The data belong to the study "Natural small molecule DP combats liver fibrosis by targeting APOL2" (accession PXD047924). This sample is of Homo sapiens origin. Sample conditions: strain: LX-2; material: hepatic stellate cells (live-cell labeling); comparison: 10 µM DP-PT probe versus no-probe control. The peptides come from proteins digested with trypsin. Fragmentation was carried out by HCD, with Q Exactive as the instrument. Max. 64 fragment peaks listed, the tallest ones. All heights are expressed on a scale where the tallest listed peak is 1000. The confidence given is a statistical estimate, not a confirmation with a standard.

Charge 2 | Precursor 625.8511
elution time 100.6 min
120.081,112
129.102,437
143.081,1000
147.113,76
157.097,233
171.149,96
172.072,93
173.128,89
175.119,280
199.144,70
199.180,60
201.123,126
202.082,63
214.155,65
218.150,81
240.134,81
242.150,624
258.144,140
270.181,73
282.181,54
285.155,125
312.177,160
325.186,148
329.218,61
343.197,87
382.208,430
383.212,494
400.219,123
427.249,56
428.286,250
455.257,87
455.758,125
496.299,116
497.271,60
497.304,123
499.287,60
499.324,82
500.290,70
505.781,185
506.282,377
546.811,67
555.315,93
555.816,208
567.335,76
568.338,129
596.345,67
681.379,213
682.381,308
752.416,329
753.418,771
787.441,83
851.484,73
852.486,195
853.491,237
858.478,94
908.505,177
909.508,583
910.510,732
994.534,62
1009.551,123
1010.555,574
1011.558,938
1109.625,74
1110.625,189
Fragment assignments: {"175.119": "y1", "312.177": "y2", "383.212": "y3", "496.299": "y4", "567.335": "y5", "681.379": "y6", "752.416": "y7", "851.484": "y8", "908.505": "y9", "1009.551": "y10", "143.081": "b1", "242.150": "b2", "343.197": "b3", "400.219": "b4", "499.287": "b5", "325.186": "b3-H2O", "382.208": "b4-H2O", "214.155": "a2", "240.134": "internal VTG-H2O", "258.144": "internal VTG", "285.155": "internal VAN"}
Best candidate: [+43.0058]-VVTGVANALAHR (90%)
Modified residues: carbamylation on the N-terminus
Theoretical neutral mass: 1249.6891 Da
Precursor error: -1.2 ppm
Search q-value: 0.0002
Protein match: Hemoglobin fetal subunit beta (P02081)
Observed mass: 1249.688 Da
Residues whose order the peaks leave open: none